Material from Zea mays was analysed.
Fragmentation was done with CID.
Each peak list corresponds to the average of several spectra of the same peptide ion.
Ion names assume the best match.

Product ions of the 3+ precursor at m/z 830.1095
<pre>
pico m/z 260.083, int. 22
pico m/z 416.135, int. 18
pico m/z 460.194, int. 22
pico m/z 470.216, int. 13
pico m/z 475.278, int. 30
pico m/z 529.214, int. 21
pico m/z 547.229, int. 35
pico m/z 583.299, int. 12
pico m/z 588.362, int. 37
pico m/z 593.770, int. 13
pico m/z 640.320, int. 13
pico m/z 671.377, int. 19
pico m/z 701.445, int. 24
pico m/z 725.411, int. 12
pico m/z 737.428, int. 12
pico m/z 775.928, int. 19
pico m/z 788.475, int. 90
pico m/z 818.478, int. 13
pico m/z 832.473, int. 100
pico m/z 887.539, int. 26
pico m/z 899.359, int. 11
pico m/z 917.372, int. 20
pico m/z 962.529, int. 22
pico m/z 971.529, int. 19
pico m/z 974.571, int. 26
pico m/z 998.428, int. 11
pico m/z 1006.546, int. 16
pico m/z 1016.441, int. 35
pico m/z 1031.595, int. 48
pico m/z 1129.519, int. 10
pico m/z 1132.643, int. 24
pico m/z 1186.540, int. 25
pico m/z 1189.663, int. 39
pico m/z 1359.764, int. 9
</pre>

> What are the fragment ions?
475.278: y(4)
588.362: y(5) +L
701.445: y(6) +L
788.475: y(7) +S
887.539: y(8) +V
974.571: y(9) +S
1031.595: y(10) +G
1132.643: y(11) +T
1189.663: y(12) +G
1359.764: y(14) +GL
971.529: y(20) 2+
260.083: b(3) +SGD
460.194: b(5) +LS
547.229: b(6) +S
917.372: b(10)
1016.441: b(11) +V
1129.519: b(12) +L
1186.540: b(13) +G
671.377: y(14)-H2O 2+
962.529: y(20)-H2O 2+
529.214: b(6)-H2O
899.359: b(10)-H2O
998.428: b(11)-H2O
470.216: internal PTDGV
583.299: internal PTDGVL

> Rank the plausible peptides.
SGDLSSPTDGVLGLGTGSVSLLSQLK
Estimated confidence: 99%

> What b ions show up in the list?
b3, b5, b6, b10, b11, b12 and b13.